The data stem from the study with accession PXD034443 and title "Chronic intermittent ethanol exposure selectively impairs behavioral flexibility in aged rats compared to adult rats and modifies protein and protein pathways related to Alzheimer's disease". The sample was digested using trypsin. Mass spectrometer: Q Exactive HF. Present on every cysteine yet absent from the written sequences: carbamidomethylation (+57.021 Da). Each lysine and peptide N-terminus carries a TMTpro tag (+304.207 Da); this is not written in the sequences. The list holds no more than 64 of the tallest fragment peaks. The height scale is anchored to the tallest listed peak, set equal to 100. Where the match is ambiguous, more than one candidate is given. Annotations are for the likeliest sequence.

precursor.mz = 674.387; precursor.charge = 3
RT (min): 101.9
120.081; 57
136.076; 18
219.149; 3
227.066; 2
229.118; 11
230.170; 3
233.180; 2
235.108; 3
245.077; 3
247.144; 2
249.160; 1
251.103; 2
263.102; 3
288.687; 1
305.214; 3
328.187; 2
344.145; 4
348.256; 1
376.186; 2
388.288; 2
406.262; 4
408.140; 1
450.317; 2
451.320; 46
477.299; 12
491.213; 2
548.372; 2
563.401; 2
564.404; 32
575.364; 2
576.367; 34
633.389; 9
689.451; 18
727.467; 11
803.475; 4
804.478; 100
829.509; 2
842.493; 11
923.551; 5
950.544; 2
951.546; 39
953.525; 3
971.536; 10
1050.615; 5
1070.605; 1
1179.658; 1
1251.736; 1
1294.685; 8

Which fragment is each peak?
120.081 imm(F), 136.076 imm(Y), 219.149 int. FV-CO, 227.066 int. ED-H2O, 229.118 int. LD, 235.108 int. DF-CO, 245.077 int. ED, 247.144 int. FV, 263.102 int. DF, 305.214 intact tag, 328.187 int. VLD, 344.145 int. VED, 376.186 int. LDF, 406.262 b1, 408.140 int. EDY, 451.320 y1, 477.299 b2, 491.213 int. DFVE, 548.372 a3, 564.404 y2, 576.367 b3, 689.451 b4, 727.467 y3, 804.478 b5, 842.493 y4, 923.551 a6, 951.546 b6, 953.525 y5-H2O, 971.536 y5, 1050.615 b7, 1070.605 y6, 1179.658 b8, 1294.685 b9

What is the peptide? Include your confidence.
TAVLDFVEDYLK (99%)

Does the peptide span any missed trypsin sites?
Zero.

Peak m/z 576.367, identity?
m/z 576.367 is identified as b3, representing the first 3 residues (TAV), charge 1+.